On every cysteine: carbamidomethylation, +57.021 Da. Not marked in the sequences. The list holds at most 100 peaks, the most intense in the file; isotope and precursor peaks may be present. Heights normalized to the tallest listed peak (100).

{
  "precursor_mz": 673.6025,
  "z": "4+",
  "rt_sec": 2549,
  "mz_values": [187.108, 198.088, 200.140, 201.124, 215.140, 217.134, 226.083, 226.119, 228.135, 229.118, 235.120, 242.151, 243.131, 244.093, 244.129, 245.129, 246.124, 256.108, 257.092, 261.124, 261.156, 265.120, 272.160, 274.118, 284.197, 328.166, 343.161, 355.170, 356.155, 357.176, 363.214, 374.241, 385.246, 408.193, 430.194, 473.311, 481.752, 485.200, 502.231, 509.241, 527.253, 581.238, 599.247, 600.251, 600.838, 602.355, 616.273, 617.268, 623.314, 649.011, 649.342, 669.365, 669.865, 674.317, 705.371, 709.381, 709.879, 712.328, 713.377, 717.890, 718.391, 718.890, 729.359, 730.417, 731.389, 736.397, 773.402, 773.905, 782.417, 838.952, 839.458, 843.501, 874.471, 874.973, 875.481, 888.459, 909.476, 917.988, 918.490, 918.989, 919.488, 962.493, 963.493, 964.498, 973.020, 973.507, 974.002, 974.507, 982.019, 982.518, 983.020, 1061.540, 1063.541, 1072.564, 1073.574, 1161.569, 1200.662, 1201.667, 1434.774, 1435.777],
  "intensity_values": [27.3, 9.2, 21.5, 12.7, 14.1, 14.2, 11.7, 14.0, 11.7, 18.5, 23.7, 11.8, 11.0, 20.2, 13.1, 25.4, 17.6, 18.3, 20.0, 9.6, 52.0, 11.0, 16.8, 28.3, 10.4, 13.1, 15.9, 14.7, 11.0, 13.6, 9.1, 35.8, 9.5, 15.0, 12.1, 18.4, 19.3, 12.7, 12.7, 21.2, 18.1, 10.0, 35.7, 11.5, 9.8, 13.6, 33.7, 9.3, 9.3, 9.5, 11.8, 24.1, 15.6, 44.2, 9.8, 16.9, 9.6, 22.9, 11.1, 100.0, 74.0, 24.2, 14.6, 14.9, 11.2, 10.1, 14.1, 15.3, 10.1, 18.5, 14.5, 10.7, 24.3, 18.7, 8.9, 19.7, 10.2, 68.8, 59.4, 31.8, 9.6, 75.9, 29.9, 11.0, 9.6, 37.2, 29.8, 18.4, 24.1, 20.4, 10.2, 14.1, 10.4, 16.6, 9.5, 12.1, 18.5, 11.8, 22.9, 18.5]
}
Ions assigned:
y2	261.16
y3	374.24
y4	473.31
y5	602.36
y6	730.42
y7	843.50
y9	1072.56
y10	1200.66
y10++	600.84
y11++	669.37
y12	1434.77
y12++	717.89
y13++	782.42
y14++	838.95
y15++	874.47
y16++	917.99
y17++	982.02
b2	274.12
b4	502.23
b5	616.27
b6	729.36
y2-NH3	244.13
y6-NH3	713.38
y12-NH3++	709.38
y13-H2O++	773.40
y13-NH3++	773.91
y16-NH3++	909.48
y17-H2O++	973.02
y17-NH3++	973.51
b2-H2O	256.11
b5-NH3	599.25
b6-NH3	712.33
a2	246.12
int SV	187.11
int NI-CO	200.14
int VE-CO	201.12
int EN-H2O	226.08
int NI	228.14
int VE	229.12
int PH	235.12
int IQ	242.15
int EN	244.09
int SAL	272.16
int VEN	343.16
int ENI	357.18
int PHK	363.21
int SVEN	430.19
int PHKNDI	705.37
b5-NH3 M+1	600.25
y11++ M+1	669.87
y12-NH3++ M+1	709.88
y12++ M+1	718.39
y12++ M+2	718.89
y14++ M+1	839.46
y15++ M+1	874.97
y15++ M+2	875.48
y16++ M+1	918.49
y16++ M+2	918.99
y16++ M+3	919.49
y17-NH3++ M+1	974.00
y17-NH3++ M+2	974.51
y17++ M+1	982.52
y17++ M+2	983.02
y9 M+1	1073.57
y10 M+1	1201.67
y12 M+1	1435.78
Interpretation: WSVENIQSALEPHKNDIQEVLNK
Posterior probability: 99%
Also possible: n/a
Mods: none | Formula: C118H187N33O39 | Intensity explained: 72% | Backbone bonds with an ion: 18 of 22 | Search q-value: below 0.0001

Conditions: Six edible insect species were profiled by nanoflow LC-MS/MS to build homology-based protein databases and detect allergens. The design compares species rather than treatments. Recorded for this sample: material: dried whole insect powder. Digestion was done with trypsin. Instrument = Q Exactive HF.